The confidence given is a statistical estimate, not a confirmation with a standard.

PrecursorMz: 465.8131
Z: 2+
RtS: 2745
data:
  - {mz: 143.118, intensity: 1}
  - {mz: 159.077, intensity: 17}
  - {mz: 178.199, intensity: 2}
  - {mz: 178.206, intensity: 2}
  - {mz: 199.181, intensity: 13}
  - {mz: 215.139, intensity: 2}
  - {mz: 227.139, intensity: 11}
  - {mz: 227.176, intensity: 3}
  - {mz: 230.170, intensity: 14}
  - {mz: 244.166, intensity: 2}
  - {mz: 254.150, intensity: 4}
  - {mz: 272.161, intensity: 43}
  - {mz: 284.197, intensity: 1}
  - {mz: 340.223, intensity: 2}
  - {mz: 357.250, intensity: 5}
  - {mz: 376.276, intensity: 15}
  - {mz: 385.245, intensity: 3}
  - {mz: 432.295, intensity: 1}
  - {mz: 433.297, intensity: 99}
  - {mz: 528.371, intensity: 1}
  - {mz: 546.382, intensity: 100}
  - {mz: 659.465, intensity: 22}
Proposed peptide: TGLIIGK[TMT6plex]
Assignment confidence: highly likely
Molecular formula: C40[13C]4H80N9[15N]O11; Monoisotopic mass: 929.6113 Da; Error: +0.4 ppm; Intensity explained: 94%; Backbone bonds with an ion: 5 of 6; Neutral mass: 929.612 Da; Residues whose order the peaks leave open: T1-G2
Marked peaks: 159.08 = b2 | 199.18 = internal-LI-CO | 227.18 = internal-LI | 230.17 = intact tag | 244.17 = a3 | 254.15 = b3-H2O | 272.16 = b3 | 284.20 = internal-GLI | 357.25 = a4 | 376.28 = y1 | 385.25 = b4 | 433.30 = y2 | 528.37 = y3-H2O | 546.38 = y3 | 659.47 = y4

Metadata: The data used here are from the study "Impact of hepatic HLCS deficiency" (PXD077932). Species sampled: Mus musculus. Sample conditions: run type: fraction series; material: liver; genotype: Hlcs floxed; time: 24 h fasted; tmt mix: eGFP-injected control and iCre-injected Hlcs liver knockout; fraction: 3. Proteins were digested with trypsin. The instrument was Orbitrap Fusion Lumos, and the fragmentation method was HCD.